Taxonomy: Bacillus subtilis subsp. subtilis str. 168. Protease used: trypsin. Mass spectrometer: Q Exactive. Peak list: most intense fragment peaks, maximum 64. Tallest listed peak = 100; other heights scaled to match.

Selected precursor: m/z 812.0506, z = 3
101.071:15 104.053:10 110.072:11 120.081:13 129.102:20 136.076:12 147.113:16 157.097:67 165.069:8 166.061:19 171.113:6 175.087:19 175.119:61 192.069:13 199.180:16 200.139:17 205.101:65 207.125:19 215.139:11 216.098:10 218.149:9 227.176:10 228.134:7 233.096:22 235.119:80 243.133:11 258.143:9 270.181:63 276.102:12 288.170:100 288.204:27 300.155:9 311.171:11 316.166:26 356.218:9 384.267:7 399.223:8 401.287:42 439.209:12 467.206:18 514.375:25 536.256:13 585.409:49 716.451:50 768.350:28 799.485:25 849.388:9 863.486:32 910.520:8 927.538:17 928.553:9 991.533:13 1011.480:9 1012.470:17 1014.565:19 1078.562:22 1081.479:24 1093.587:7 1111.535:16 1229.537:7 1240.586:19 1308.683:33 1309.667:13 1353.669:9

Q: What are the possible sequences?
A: TMPHPGFPTDM(ox)QSQM(ox)MALLLR (secure, 98%)

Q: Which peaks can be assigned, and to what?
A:
175.12  y1
288.20  y2
401.29  y3
514.38  y4
585.41  y5
716.45  y6
863.49  y7
1353.67  y11
233.10  b2
467.21  b4
768.35  b7
1081.48  b10
799.49  y7-64
205.10  a2
439.21  internal-HPGF
101.07  imm. Q
104.05  imm. M
110.07  imm. H
120.08  imm. F